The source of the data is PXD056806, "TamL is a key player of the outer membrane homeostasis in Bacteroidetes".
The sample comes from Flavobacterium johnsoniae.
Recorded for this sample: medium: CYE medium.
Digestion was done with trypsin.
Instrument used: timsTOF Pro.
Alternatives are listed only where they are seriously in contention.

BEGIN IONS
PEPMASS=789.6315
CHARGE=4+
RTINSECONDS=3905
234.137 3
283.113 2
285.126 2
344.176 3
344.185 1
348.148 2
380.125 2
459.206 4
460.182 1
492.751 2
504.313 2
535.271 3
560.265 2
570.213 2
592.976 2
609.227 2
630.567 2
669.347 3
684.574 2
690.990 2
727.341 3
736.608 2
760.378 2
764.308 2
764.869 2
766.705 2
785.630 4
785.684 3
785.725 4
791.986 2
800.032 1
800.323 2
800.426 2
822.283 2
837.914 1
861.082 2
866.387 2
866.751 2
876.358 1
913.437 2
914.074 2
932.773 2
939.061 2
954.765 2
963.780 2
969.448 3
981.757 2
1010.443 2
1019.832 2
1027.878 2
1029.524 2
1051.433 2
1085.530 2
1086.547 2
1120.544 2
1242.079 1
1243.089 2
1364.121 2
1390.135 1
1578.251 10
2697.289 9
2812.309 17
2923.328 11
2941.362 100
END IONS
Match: TIEDTNQNGQFDKNDVLHYNYIDLASK, low, 60%; else something unlisted, low, 40%
Measured neutral mass: 3154.497 Da
Peaks accounted for:
344.185 b3
459.206 b4
535.271 y9-NH3++
560.265 b5
1086.547 y9
1120.544 y19++
1578.251 parent++
2697.289 y23
2812.309 y24
2923.328 y25-H2O
2941.362 y25